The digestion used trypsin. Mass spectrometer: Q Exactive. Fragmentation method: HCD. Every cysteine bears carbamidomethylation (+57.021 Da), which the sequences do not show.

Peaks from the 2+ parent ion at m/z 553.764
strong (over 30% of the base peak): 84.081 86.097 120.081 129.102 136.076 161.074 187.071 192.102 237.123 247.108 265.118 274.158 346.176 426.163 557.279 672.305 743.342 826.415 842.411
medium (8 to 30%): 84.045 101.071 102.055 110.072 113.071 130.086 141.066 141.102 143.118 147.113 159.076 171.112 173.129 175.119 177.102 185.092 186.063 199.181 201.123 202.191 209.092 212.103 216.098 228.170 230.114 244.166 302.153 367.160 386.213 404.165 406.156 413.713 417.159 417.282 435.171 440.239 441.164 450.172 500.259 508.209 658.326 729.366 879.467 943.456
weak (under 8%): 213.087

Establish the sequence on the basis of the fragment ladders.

The precursor, m/z 553.764 with charge state 2+, has neutral mass 1105.513 Da.

y series read C-terminus first; origin at water plus a proton (19.018):
y1 175.119: +156.101 = R
y 386.213: +211.094 = perhaps N + P (order unknown)
y 500.259: +114.046 = N
y 557.279: +57.020 = G
y 672.305: +115.026 = D
y 743.342: +71.037 = A
y 842.411: +99.069 = V
y 943.456: +101.045 = T
What remains between the final y ion and the whole peptide (MH+)? 163.06 = Y

Partial sequence: YTVADGN{211.094}R.

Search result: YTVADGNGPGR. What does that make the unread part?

- GPG: calculated 211.096, observed 211.094
The peptide's calculated mass is 1105.515 Da.

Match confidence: confident, 99%
Ion assignments:
Y immonium: 136.076
internal VA-CO: 143.118
internal AD-CO: 159.076
internal VA: 171.112
internal TV-CO: 173.129
y_1: 175.119
internal AD: 187.071
internal TV: 201.123
internal GPG: 212.103
a_2: 237.123
b_2-H2O: 247.108
b_2: 265.118
b_3-H2O: 346.176
y_4: 386.213
y_5: 500.259
y_6: 557.279
y_7: 672.305
y_8: 743.342
y_9: 842.411
y_10: 943.456